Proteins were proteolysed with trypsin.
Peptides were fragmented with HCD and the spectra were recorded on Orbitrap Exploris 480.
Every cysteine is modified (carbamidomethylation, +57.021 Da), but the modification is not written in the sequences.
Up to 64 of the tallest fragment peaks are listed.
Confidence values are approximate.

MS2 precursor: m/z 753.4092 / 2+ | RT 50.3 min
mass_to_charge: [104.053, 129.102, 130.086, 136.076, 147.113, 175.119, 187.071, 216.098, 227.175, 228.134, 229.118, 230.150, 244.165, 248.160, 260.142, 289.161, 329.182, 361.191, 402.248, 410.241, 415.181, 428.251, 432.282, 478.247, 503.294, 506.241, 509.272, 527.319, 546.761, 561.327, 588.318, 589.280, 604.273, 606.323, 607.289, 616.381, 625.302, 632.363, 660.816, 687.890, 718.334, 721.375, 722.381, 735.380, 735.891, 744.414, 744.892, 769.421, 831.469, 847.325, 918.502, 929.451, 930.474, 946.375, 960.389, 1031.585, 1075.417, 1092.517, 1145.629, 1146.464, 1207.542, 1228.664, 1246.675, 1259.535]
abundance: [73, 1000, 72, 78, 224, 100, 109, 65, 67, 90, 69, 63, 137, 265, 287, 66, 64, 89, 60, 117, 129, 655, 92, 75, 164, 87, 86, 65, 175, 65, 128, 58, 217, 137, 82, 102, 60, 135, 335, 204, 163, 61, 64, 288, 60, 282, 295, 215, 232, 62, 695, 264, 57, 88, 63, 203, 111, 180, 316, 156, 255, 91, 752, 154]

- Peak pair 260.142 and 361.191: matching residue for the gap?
  Observed difference: 101.049. Matching residue: threonine (T). Residue mass: 101.048.

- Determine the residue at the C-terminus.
  That is arginine (R).

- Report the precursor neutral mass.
  The m/z less the proton mass (1.00728), all multiplied by 2, is 1504.804 Da.

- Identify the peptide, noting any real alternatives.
  MKTNLSSQITLNR - near certain

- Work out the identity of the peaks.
  104.053 Imm-M, 175.119 y1, 260.142 b2, 289.161 y2, 329.182 int. TNL, 361.191 b3, 402.248 y3, 503.294 y4, 588.318 b5, 616.381 y5, 687.890 y12^2, 744.892 prec-17^2, 831.469 y7, 918.502 y8, 1031.585 y9, 1145.629 y10, 1228.664 y11-18, 1246.675 y11
Likely co-fragmented peptide: ADIDYCHAEALTK, 2+, precursor 753.85. Ions: 147.113 y1, 187.071 b2, 248.160 y2, 415.181 b4, 432.282 y4, 561.327 y5, 632.363 y6, 769.421 y7, 929.451 y8, 946.375 b8, 1075.417 b9, 1092.517 y9, 1207.542 y10, 1259.535 b11